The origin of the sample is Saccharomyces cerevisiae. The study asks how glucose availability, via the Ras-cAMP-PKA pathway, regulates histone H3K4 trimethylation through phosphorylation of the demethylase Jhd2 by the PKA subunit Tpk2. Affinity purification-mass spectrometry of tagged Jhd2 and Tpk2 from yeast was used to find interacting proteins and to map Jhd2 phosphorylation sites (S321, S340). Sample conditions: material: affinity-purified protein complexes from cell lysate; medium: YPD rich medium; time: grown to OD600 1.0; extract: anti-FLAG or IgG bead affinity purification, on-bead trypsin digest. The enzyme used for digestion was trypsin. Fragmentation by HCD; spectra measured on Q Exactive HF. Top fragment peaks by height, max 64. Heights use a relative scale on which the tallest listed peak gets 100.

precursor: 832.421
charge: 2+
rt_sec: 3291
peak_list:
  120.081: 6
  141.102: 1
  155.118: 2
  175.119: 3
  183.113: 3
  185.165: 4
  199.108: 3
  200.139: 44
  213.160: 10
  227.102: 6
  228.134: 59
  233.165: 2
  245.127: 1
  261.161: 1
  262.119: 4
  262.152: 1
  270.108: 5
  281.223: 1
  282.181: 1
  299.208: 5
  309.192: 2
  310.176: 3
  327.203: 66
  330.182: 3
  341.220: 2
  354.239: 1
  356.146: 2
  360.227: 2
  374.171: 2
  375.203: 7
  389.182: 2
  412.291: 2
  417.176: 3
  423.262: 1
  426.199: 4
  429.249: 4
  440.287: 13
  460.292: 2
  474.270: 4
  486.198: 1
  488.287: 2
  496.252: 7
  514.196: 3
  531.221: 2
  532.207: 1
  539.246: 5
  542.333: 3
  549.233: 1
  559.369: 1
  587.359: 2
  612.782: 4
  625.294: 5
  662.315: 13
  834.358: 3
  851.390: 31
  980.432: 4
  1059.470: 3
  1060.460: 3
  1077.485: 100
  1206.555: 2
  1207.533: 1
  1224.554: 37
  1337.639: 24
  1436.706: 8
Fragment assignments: y1 175.119, y2 262.152, y4 496.252, y5 625.294, y7 851.390, y7++ 426.199, y8 980.432, y9 1077.485, y9++ 539.246, y10 1224.554, y10++ 612.782, y11 1337.639, y12 1436.706, b2 228.134, b3 327.203, b4 440.287, b5 587.359, y2-NH3 245.127, y7-NH3 834.358, y9-H2O 1059.470, y9-NH3 1060.460, y10-NH3 1207.533, b3-H2O 309.192, b3-NH3 310.176, b4-NH3 423.262, a2 200.139, a3 299.208, a4 412.291, IV-CO internal 185.165, PE-CO internal 199.108, IV internal 213.160, PE internal 227.102, LF-CO internal 233.165, LF internal 261.161, EPE internal 356.146, VLF internal 360.227, FPE internal 374.171, Imm-F 120.081
Candidates, best first:
#1 NIVLFPEPEESFSR - 0.99
Modified residues: none; Bond coverage: 10 of 13; From protein: cAMP-dependent protein kinase regulatory subunit (BCY1, P07278); Position in protein: 58-71; Observed mass: 1662.827 Da